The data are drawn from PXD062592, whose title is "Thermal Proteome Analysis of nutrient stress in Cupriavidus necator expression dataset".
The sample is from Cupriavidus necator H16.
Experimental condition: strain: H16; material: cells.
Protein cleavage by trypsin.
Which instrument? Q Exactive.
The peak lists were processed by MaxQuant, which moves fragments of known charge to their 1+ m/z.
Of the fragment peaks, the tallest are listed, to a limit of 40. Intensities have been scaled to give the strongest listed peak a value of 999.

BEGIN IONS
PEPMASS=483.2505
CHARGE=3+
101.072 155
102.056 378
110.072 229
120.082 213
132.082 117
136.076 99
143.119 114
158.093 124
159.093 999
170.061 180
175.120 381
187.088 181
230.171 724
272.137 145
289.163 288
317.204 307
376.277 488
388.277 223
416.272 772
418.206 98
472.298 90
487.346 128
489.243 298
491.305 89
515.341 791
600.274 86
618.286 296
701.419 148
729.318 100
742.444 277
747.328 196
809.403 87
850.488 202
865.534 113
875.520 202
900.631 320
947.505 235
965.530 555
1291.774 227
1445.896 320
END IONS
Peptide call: [TMT6plex]-SVVWEEAENR
How sure: confident
Elemental formula: C60[13C]4H99N16[15N]O21; Calculated monoisotopic mass: 1446.7306 Da; Bonds covered: 9 of 9; Protein match: Ornithine carbamoyltransferase (argF, Q0K783); Observed mass: 1446.730 Da
Peak assignments: 102.056 E immonium; 158.093 y1-17; 159.093 W immonium; 175.120 y1; 230.171 tag ion; 272.137 y2-17; 289.163 y2; 317.204 b1; 388.277 a2; 416.272 b2; 418.206 y3; 487.346 a3; 489.243 y4; 515.341 b3; 600.274 y5-18; 618.286 y5; 701.419 b4; 729.318 y6-18; 747.328 y6